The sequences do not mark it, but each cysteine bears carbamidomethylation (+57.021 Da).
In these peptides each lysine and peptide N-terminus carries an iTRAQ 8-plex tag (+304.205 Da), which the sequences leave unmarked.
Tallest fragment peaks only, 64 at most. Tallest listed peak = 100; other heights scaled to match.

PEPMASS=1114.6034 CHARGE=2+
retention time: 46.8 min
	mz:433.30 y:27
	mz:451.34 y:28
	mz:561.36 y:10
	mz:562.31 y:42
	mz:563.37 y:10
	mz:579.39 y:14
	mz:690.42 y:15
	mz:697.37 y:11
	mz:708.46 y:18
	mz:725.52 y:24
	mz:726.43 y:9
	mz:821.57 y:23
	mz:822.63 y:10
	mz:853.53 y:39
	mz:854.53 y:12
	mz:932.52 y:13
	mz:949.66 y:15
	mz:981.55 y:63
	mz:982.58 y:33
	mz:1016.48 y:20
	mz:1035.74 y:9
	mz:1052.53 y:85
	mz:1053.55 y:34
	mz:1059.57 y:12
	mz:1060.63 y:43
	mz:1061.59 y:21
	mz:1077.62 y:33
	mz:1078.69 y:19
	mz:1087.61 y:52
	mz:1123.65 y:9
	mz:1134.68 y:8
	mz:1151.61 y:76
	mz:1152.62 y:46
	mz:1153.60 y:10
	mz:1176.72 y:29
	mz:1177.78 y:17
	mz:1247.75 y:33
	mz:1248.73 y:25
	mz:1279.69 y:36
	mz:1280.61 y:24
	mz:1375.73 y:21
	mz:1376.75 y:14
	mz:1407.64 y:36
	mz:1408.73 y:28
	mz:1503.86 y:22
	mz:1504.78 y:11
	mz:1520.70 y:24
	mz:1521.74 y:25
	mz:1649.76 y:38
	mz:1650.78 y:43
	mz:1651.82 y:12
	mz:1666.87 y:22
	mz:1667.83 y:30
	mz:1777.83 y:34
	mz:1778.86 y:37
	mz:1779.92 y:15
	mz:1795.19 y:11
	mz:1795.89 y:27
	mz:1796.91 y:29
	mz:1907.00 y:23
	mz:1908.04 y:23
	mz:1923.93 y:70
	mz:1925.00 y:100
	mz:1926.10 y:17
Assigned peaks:
| m/z | ion |
|---|---|
| 451.34 | y(1) |
| 579.39 | y(2) |
| 708.46 | y(3) |
| 821.57 | y(4) |
| 949.66 | y(5) |
| 1077.62 | y(6) |
| 1176.72 | y(7) |
| 1247.75 | y(8) |
| 1375.73 | y(9) |
| 1503.86 | y(10) |
| 1666.87 | y(11) |
| 1795.89 | y(12) |
| 433.30 | b(1) |
| 562.31 | b(2) |
| 725.52 | b(3) |
| 853.53 | b(4) |
| 981.55 | b(5) |
| 1052.53 | b(6) |
| 1151.61 | b(7) |
| 1279.69 | b(8) |
| 1407.64 | b(9) |
| 1520.70 | b(10) |
| 1649.76 | b(11) |
| 1777.83 | b(12) |
| 561.36 | y(2)-H2O |
| 690.42 | y(3)-H2O |
| 932.52 | y(5)-NH3 |
| 1059.57 | y(6)-H2O |
| 1060.63 | y(6)-NH3 |
| 1134.68 | b(7)-NH3 |
| 697.37 | a(3) |
| 1123.65 | a(7) |
| 563.37 | b(2) M+1 |
| 726.43 | b(3) M+1 |
| 822.63 | y(4) M+1 |
| 854.53 | b(4) M+1 |
| 982.58 | b(5) M+1 |
| 1053.55 | b(6) M+1 |
| 1061.59 | y(6)-NH3 M+1 |
| 1078.69 | y(6) M+1 |
| 1152.62 | b(7) M+1 |
| 1177.78 | y(7) M+1 |
| 1248.73 | y(8) M+1 |
| 1280.61 | b(8) M+1 |
| 1376.75 | y(9) M+1 |
| 1408.73 | b(9) M+1 |
| 1504.78 | y(10) M+1 |
| 1521.74 | b(10) M+1 |
| 1650.78 | b(11) M+1 |
| 1778.86 | b(12) M+1 |
| 1796.91 | y(12) M+1 |
Assignment: QEYQQAVQQLEQK, probability 99%
Formula: C83[13C]14H158N26[15N]2O31
Calculated mass: 2227.2058 Da
Share of listed intensity explained: 78%
Bonds covered: 12 of 12
From protein: Nucleobindin-2 (Nucb2, Q9JI85)
Position in protein: 387-399

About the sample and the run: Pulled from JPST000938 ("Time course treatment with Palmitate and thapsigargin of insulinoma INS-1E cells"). The sample under study is from Rattus rattus. Proteolysis was carried out with trypsin. Instrument used: LTQ Orbitrap Velos. Fragmentation used: CID. Fragment m/z values are accurate only to about 0.5.